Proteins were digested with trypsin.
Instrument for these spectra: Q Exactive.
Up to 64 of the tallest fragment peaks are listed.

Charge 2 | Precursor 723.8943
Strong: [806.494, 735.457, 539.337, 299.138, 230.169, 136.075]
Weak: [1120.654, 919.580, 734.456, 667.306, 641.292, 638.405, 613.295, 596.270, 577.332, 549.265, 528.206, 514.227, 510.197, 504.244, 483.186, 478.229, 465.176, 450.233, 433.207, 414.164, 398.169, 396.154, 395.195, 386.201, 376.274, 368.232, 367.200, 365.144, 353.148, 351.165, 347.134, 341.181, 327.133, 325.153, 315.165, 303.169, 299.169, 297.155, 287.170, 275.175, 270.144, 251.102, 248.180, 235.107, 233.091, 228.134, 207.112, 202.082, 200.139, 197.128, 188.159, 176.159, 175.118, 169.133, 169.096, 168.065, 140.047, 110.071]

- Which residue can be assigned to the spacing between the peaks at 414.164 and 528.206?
  gap=114.042; residue=asparagine (N); residue mass=114.043

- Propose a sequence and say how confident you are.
  YYSNLAPVYK(tmt), high, 99%

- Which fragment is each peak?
  136.075: imm(Y)
169.096: internal-AP
169.133: internal-PV-28
197.128: internal-PV
200.139: internal-NL-28
202.082: internal-SN
228.134: internal-NL
230.169: cleaved tag
233.091: internal-YS-18
251.102: internal-YS
297.155: internal-SNL-18
299.138: a(2)
299.169: internal-NLA
315.165: internal-SNL
327.133: b(2)
347.134: internal-YSN-18
365.144: internal-YSN
376.274: y(1)
386.201: internal-SNLA
396.154: b(3)-18
414.164: b(3)
478.229: internal-YSNL
510.197: b(4)-18
528.206: b(4)
539.337: y(2)
613.295: a(5)
638.405: y(3)
641.292: b(5)
735.457: y(4)
806.494: y(5)
919.580: y(6)
1120.654: y(8)

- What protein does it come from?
  Failed axon connections homolog (NEMVEDRAFT_v1g98829, A7RZI7), residues 118 to 127.

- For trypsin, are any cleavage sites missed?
  Zero missed sites.

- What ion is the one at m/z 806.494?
  The ion y(5) accounts for m/z 806.494: the last 5 residues (APVYK), charge 1+.